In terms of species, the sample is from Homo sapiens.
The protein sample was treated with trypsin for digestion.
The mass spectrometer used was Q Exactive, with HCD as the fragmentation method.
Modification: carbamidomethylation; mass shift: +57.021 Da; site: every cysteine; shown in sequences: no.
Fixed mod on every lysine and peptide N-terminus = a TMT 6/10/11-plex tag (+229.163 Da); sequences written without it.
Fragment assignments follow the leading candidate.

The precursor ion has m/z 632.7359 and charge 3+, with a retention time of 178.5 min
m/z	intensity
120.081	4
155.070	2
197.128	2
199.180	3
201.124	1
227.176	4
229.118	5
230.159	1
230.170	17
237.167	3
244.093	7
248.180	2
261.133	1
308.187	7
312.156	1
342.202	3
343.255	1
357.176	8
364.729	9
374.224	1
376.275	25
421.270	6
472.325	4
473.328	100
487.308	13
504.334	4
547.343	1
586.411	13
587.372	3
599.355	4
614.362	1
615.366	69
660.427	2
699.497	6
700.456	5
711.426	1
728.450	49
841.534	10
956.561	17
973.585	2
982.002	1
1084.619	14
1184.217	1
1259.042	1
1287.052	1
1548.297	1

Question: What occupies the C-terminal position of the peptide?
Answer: It is lysine (K).

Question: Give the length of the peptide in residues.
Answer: 13 residues in total.

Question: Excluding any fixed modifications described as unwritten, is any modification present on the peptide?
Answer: No, none to report.

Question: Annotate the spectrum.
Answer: 199.180 (int(IL-CO)), 201.124 (int(SL)), 227.176 (int(IL)), 229.118 (int(LD)), 230.170 (intact tag), 237.167 (y2^2+), 244.093 (int(DQ)), 342.202 (int(ILD)), 357.176 (int(LDQ)), 374.224 (b2), 376.275 (y1), 473.328 (y2), 487.308 (b3), 586.411 (y3), 587.372 (a4), 615.366 (b4), 699.497 (y4), 700.456 (a5), 711.426 (b5-NH3), 728.450 (b5), 841.534 (b6), 956.561 (b7), 1084.619 (b8)

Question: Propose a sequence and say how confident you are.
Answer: GSLQILDQLLLPK - very high, 99%